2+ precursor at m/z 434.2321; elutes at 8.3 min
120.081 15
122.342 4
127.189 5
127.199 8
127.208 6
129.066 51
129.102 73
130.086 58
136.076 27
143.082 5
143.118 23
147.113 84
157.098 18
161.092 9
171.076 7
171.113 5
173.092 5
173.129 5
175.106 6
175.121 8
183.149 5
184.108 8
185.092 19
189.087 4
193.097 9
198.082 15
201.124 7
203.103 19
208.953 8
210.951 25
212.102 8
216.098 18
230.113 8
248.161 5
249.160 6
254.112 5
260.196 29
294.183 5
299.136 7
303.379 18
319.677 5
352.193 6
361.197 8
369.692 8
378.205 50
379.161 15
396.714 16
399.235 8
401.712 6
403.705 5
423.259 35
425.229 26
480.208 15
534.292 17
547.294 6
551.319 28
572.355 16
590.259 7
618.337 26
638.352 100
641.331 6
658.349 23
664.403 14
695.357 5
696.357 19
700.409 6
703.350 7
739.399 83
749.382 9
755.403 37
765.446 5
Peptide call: GATSQYLK (99%)
Elemental formula: C38H62N10O13; Calculated mass: 866.4498 Da; Precursor error: -0.2 ppm
Peak identities:
ion	m/z
y1	147.113
y2	260.196
y3	423.259
y4	551.319
y5	638.352
y5^2	319.677
y6	739.399
b2	129.066
b3	230.113
y1-18	129.102
y1-17	130.086
y4-17	534.292
y6-18^2	361.197
y7-18^2	396.714
b3-18	212.102
b4-18	299.136
b6-18	590.259
p-18^2	425.229
internal TS-28	161.092
internal TS-18	171.076
internal AT	173.092
internal TS	189.087
internal SQ	216.098
internal SQY	379.161
internal TSQY	480.208
Imm-Y	136.076

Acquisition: Enzyme: trypsin. The spectra were recorded with HCD fragmentation.